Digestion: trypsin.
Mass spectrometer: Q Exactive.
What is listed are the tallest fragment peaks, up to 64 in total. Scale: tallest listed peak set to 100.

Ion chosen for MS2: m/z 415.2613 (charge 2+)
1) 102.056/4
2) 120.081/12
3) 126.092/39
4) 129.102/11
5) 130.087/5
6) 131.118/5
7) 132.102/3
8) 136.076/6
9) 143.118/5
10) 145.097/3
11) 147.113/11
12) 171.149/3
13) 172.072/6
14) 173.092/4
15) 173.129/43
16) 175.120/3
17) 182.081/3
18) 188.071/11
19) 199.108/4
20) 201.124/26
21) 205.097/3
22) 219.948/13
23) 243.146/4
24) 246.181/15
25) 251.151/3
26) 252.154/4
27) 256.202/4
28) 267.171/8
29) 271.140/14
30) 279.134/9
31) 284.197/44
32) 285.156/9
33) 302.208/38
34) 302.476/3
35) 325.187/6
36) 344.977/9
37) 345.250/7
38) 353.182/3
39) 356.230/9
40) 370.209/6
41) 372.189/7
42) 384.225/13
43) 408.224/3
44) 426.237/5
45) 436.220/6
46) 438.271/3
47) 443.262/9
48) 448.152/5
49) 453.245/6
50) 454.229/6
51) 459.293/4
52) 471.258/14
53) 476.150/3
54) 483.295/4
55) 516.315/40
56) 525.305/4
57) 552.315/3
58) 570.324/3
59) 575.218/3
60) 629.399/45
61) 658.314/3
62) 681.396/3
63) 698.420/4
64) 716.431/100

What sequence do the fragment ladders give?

At charge 2+, a precursor m/z of 415.2613 gives a neutral mass of 828.508 Da.

Starting from water plus a proton (19.018), the y series reads from the C-terminus:
y1 147.113: +128.095 = K
y2 246.181: +99.068 = V
y3 345.250: +99.069 = V
y4 459.293: +114.043 = N
y5 516.315: +57.022 = G
y6 629.399: +113.084 = L/I
y7 716.431: +87.032 = S
Difference between MH+ and the last y ion: 113.08 = L/I

matched_peptide = ISIGNVVK; calculated_mass = 828.507 Da. Telling L from I takes more than these masses.

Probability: 99%
Annotated peaks:
129.102 → y1-18
130.087 → y1-17
147.113 → y1
172.072 → int GN
173.129 → a2
201.124 → b2
246.181 → y2
271.140 → int GNV
285.156 → int IGN
345.250 → y3
370.209 → int GNVV
372.189 → int SIGN
384.225 → int IGNV
459.293 → y4
516.315 → y5
629.399 → y6
698.420 → y7-18
716.431 → y7